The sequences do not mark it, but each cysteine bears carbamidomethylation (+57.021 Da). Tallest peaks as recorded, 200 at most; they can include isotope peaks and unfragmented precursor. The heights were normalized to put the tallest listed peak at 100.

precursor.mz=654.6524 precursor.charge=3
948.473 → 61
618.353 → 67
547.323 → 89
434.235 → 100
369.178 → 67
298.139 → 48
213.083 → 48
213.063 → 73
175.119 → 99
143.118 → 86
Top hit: VADTVAEADAASDQALASTR
Posterior probability: 0.90
Backbone bonds with an ion: 5 of 19
Fragment annotation: a2 at 143.118 | y1 at 175.119 | b4-H2O at 369.178 | y4 at 434.235 | y5 at 547.323 | y6 at 618.353 | y9 at 948.473

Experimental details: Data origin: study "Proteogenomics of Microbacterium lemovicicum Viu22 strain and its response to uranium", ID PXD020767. Organism of origin: Microbacterium sp. LEw-1055. Cleaved with trypsin. Instrument | Q Exactive HF.